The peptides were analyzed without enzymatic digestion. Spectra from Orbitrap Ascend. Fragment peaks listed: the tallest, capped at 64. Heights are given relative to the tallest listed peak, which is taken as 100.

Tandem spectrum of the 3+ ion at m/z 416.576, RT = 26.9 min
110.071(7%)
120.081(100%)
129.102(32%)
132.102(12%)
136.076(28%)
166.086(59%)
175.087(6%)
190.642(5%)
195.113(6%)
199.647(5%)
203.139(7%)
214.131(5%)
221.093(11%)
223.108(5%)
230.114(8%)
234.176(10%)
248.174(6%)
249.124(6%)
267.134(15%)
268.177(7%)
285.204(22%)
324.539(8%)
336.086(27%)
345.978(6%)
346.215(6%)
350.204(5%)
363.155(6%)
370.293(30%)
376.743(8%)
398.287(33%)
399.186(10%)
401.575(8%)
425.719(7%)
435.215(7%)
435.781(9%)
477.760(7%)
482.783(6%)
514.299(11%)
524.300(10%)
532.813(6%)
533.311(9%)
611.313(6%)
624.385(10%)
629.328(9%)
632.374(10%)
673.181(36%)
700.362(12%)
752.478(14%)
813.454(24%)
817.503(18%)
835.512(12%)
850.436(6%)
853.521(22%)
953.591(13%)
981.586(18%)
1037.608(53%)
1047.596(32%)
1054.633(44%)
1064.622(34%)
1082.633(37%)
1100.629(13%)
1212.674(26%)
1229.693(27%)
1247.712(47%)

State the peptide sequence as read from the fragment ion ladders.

Precursor neutral mass is 1246.706 Da (m/z 416.576, charge state 3+).

Reading from the C-terminal end, the y series starts at water plus a proton (19.018):
y1 166.086: +147.068 = F
y2 267.134: +101.048 = T
y 850.436: +583.302 = a gap, not read here
Spacing between the final y ion and MH+: 397.28 = a gap, not read here

b ladder, read from the N-terminal end, beginning with a proton (1.007):
b2 285.204: +284.197 = a gap consistent with K + R
b3 398.287: +113.083 = L/I
b5 624.385: +226.098 = a gap consistent with E + P
b6 752.478: +128.093 = K
b7 853.521: +101.043 = T
b8 981.586: +128.065 = Q
b9 1082.633: +101.047 = T
Mass difference, last b ion to MH+ minus H2O: 147.07 = F

That gives [284.197 Da]L[226.098 Da]KTQTF; these steps do not settle the rest. Read L as L or I.

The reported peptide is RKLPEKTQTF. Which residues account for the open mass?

RK accounts for the 284.197 gap (calc. 284.196).
PE accounts for the 226.098 gap (calc. 226.095).
Whole peptide: calculated 1246.703 Da, measured 1246.706.

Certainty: 0.99
Fragment assignments: immonium F (120.081); y1 (166.086); b3-H2O^2 (190.642); b3^2 (199.647); TQ internal (230.114); b4^2 (248.174); y2-H2O (249.124); y2 (267.134); b2-NH3 (268.177); b2 (285.204); a3 (370.293); b6^2 (376.743); b3 (398.287); y7^2 (425.719); b8-NH3^2 (482.783); b9-H2O^2 (532.813); b9-NH3^2 (533.311); b5 (624.385); b6 (752.478); b7-H2O (835.512); y7 (850.436); b7 (853.521); a8 (953.591); b8 (981.586); a9 (1054.633); b9-H2O (1064.622); b9 (1082.633); prec (1247.712)